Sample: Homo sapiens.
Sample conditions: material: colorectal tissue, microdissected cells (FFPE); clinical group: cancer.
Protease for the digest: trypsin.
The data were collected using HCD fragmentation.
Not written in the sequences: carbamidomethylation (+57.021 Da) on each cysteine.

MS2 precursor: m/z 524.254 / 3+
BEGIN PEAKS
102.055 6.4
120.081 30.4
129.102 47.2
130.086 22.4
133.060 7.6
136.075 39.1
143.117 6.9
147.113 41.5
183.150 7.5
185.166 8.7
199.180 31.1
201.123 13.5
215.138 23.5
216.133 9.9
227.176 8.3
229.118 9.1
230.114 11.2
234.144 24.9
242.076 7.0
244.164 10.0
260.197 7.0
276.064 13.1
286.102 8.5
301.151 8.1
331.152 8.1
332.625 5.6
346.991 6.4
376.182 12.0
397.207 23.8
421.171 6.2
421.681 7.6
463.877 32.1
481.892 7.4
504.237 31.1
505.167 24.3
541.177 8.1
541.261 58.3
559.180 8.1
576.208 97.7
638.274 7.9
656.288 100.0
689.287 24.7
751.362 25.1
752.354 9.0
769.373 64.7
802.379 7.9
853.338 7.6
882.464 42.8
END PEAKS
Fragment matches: 656.288 = y6+, 576.208 = b5+, 769.373 = y7+, 541.261 = y5+, 129.102 = y1-H2O+, 882.464 = y8+, 147.113 = y1+, 136.075 = imm. Y, 199.180 = internal-IL-CO, 751.362 = y7-H2O+, 234.144 = y2+, 689.287 = b6+, 505.167 = b4+, 397.207 = y3+, 130.086 = y1-NH3+, 201.123 = internal-LD-CO, 276.064 = b2+, 376.182 = y7-H2O++, 230.114 = internal-TQ, 216.133 = y2-H2O+, 229.118 = internal-LD, 752.354 = y7-NH3+, 227.176 = internal-IL, 559.180 = b5-NH3+, 301.151 = internal-TQA, 802.379 = b7+, 638.274 = y6-H2O+
What it could be:
1. DCTQAILLDGSYSK: very high
Monoisotopic mass: 1569.7345 Da | Species: Homo sapiens | Measured neutral mass: 1569.740 Da | Order not shown by the fragments: D1-C2, T3-Q4, G10-S11